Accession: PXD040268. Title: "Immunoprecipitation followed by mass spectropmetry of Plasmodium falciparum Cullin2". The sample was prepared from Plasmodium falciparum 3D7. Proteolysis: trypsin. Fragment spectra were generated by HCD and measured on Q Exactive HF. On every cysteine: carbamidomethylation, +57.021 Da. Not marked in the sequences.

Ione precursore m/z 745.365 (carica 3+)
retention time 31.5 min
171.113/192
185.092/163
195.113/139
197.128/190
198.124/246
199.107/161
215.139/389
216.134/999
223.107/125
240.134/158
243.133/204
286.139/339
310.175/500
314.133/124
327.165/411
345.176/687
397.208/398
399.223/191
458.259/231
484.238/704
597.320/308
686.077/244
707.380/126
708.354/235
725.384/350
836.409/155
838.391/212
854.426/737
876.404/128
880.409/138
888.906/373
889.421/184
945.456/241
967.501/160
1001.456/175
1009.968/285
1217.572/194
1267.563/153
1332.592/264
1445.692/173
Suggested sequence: SKELTTEIDNNIEQISSYK, carrying a sodium ion in place of a proton (+21.982 Da) at an undetermined site
Confidence: good, 90%
Protein's organism: Homo sapiens
Peak labels:
171.113/192 ?
185.092/163 ?
195.113/139 ?
197.128/190 int LT-18
198.124/246 b2-18
199.107/161 y3(2+)
215.139/389 int LT
216.134/999 b2
223.107/125 ?
240.134/158 ?
243.133/204 int EL
286.139/339 ?
310.175/500 y2
314.133/124 ?
327.165/411 b3-18
345.176/687 b3
397.208/398 y3
399.223/191 ?
458.259/231 b4
484.238/704 y4
597.320/308 y5
686.077/244 ?
707.380/126 y6-18
708.354/235 y6-17
725.384/350 y6
836.409/155 y7-18
838.391/212 y14(2+)
854.426/737 y7
876.404/128 ?
880.409/138 y15-17(2+)
888.906/373 y15(2+)
889.421/184 ?
945.456/241 y16(2+)
967.501/160 y8
1001.456/175 y17-17(2+)
1009.968/285 y17(2+)
1217.572/194 ?
1267.563/153 b11
1332.592/264 y11
1445.692/173 y12